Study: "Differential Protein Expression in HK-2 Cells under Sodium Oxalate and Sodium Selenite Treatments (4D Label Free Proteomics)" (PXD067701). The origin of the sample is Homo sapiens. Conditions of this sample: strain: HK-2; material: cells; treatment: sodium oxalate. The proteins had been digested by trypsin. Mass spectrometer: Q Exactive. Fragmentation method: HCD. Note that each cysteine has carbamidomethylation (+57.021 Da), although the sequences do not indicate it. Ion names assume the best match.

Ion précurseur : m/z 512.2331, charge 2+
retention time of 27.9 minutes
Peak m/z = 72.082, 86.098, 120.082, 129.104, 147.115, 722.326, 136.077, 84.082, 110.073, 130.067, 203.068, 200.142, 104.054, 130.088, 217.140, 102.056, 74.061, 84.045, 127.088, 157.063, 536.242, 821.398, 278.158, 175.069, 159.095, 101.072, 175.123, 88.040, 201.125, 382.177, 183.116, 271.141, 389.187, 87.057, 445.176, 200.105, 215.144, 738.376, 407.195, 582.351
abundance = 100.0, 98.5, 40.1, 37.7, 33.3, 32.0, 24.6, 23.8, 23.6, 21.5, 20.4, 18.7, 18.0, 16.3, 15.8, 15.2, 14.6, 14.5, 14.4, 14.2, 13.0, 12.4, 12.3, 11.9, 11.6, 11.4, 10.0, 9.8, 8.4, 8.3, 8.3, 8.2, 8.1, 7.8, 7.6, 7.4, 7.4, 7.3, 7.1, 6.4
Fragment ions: y1 +K (147.115) | y2 +M (278.158) | y3 +E (407.195) | y4 +E (536.242) | y5 +W (722.326) | y6 +V (821.398) | b2 +SD (203.068) | y1-H2O (129.104) | y1-NH3 (130.088) | y3-H2O (389.187) | a2 (175.069) | int. WEE (445.176) | V immonium (72.082) | E-H2O immonium (84.045) | K-NH3 immonium (84.082) | D immonium (88.040) | E immonium (102.056) | M immonium (104.054) | W immonium (159.095)
Proposed peptide: SDVWEEMK
Confidence in the match: confident, 99%
Molecular formula: C44H66N10O16S | Precursor mass error: +13.4 ppm | Taxon: Homo sapiens | Specificity: one end was not made by the enzyme | Residues whose order the peaks leave open: S1-D2